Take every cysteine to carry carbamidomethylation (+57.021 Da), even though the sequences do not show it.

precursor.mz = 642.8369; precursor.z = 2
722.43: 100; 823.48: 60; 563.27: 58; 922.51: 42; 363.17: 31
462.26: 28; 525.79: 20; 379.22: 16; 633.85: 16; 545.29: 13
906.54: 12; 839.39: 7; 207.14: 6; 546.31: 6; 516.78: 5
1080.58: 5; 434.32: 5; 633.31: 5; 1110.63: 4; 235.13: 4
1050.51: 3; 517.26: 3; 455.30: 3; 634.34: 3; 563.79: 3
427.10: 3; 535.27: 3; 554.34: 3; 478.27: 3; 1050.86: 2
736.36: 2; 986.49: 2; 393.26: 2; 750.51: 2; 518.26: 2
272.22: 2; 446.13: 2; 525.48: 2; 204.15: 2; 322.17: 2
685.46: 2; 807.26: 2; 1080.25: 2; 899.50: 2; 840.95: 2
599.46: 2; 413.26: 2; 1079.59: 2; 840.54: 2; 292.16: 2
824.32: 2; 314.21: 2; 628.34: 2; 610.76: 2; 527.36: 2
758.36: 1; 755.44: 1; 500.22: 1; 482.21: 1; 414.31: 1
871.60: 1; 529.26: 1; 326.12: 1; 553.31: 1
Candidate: AYQVTPFVGFR
How sure: 0.99
Modified residues: none | Chemical formula: C62H89N15O15 | Calculated monoisotopic mass: 1283.6663 Da | Error: -5.5 ppm | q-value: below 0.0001 | Protein: Uncharacterized protein (AB1Y20_020885, A0AB34JUU1) | Residues: 140-150 | Taxon: Prymnesium parvum
Assigned peaks:
207.14  a2
235.13  b2
363.17  b3
379.22  y3
434.32  a4
462.26  b4
478.27  y4
516.78  y9-18(2+)
525.79  y9(2+)
535.27  a5
545.29  b5-18
563.27  b5
633.85  parent-18(2+)
722.43  y6
823.48  y7
824.32  y7 iso1
906.54  b8
922.51  y8
1050.51  y9
1110.63  b10

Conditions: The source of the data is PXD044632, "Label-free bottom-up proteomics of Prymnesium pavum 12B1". The sample analysed here came from Prymnesium parvum. Enzyme: trypsin. MS/MS on Orbitrap Fusion, fragmentation by CID. Expect fragment mass errors of up to 0.5 m/z.